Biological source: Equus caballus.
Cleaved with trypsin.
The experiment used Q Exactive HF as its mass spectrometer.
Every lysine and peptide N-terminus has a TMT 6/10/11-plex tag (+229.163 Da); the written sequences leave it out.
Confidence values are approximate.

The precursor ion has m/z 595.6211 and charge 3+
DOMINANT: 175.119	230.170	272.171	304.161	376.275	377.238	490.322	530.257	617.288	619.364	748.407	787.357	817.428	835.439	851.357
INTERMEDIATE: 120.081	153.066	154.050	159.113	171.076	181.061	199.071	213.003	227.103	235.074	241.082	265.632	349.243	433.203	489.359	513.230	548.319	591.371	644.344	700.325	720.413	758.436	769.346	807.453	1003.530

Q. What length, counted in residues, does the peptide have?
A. 13 residues long.

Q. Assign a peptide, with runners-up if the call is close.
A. FLEESVSM[Oxidation]SPEER
How sure: confident, 99%

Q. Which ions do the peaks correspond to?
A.
- imm. F, 120.08
- y1, 175.12
- int. PE, 227.10
- cleaved tag, 230.17
- int. SM[Oxidation], 235.07
- y4^2, 265.63
- y2, 304.16
- a1, 349.24
- b1, 377.24
- y3, 433.20
- b2, 490.32
- y4-17, 513.23
- y4, 530.26
- a3, 591.37
- y5, 617.29
- b3, 619.36
- y6-64, 700.33
- a4, 720.41
- b4, 748.41
- y7-64, 787.36
- b5-18, 817.43
- b5, 835.44
- y7, 851.36
- b7-18, 1003.53

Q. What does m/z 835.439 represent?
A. m/z 835.439 is b5: the first 5 residues (FLEES), charge 1+.